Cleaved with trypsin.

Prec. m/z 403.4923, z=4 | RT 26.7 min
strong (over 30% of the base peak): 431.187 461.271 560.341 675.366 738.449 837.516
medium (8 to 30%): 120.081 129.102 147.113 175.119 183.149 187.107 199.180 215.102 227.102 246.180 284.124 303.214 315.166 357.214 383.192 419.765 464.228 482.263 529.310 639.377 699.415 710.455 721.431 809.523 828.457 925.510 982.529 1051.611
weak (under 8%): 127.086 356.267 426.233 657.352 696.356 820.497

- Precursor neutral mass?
  1609.940 Da, calculated as (m/z − 1.00728) × 4.

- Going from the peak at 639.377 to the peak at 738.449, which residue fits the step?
  Subtraction gives 99.072, which matches the residue mass of valine (V) (99.068).

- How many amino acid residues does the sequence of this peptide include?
  Number of residues: 15.

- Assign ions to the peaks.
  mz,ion
129.102,b2(2+)
147.113,y1
187.107,int(VS)
215.102,int(VD)
227.102,int(PE)
246.180,y2
284.124,int(PEG)
315.166,int(VSQ)
356.267,b3
357.214,y3-NH3
383.192,int(VPEG)
461.271,y4
482.263,int(PEGVV)
560.341,y5
639.377,b6
657.352,y6-H2O
675.366,y6
710.455,a7
721.431,b7-NH3
738.449,b7
809.523,a8
820.497,b8-NH3
837.516,b8
1051.611,b10

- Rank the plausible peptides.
  KKVPEGVVVDVSQVK
Estimated confidence: confident
Probably mixed in: IIGPEGLPEKR, charge 3, m/z 403.57; its peaks: y1 175.119, y2 303.214, y4 529.310, y6 699.415, y7 828.457, y8 925.510, y9 982.529